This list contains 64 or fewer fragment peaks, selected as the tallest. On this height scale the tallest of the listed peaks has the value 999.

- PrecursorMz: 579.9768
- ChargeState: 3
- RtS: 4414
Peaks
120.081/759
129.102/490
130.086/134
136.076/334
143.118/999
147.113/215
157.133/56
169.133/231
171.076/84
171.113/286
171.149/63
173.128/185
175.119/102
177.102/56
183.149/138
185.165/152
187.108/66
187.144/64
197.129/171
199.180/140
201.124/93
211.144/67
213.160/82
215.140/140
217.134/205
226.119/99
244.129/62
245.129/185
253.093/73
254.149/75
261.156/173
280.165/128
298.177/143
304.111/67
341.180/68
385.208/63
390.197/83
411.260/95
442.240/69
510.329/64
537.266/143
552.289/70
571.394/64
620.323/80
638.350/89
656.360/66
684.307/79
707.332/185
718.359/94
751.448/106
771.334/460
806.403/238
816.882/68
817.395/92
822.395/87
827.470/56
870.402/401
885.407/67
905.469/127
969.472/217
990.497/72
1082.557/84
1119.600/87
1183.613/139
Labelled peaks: 147.113 is y1+ +K; 261.156 is y2+ +N; 390.197 is y3+ +E; 537.266 is y4+ +F; 684.307 is y5+ +M[+15.9949]; 771.334 is y6+ +S; 870.402 is y7+ +V; 969.472 is y8+ +V; 1082.557 is y9+ +L; 1183.613 is y10+ +T; 171.113 is b2+ +GI; 656.360 is b7+; 129.102 is y1-H2O+; 130.086 is y1-NH3+; 244.129 is y2-NH3+; 707.332 is y6-CH4SO+; 806.403 is y7-CH4SO+; 905.469 is y8-CH4SO+; 1119.600 is y10-CH4SO+; 254.149 is b3-H2O+; 341.180 is b4-H2O+; 638.350 is b7-H2O+; 143.118 is a2+; 169.133 is int(PV-CO); 173.128 is int(VT-CO); 185.165 is int(LV-CO); 187.108 is int(VS); 187.144 is int(IT-CO); 197.129 is int(PV); 201.124 is int(VT); 213.160 is int(LV); 215.140 is int(IT); 280.165 is int(PVT-H2O); 298.177 is int(PVT); 385.208 is int(TSPV); 411.260 is int(PVTL); 510.329 is int(PVTLV); 120.081 is imm F
ID: GITSPVTLVVSM[+15.9949]FENK
Reliability: confident
Molecular formula: C77H128N18O25S
Calculated mass: 1736.9019 Da
Explained intensity: 74%
Bond coverage: 11 of 15
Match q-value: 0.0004
Precursor neutral mass: 1736.909 Da
Order not shown by the fragments: G1-I2, T3-V6

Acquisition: The biological material was derived from Maribacter sp. MAR_2009_72. Cells pelleted, bead-beating lysis, short SDS-PAGE run, in-gel trypsin digestion, C18 desalting; EASY-nLC 1200 with self-packed C18 column, 85 min gradient, Q Exactive HF data-dependent top 15 acquisition, label-free quantification. Recorded for this sample: strain: MAR_2009_72 (DSM 29384); material: cells; medium: HaHa_100V with 0.3 g/L casamino acids; treatment: galactose; dose: 2 g/L; time: harvest at OD600 0.25. The digesting enzyme was trypsin. The instrument was Q Exactive HF, and the fragmentation method was HCD.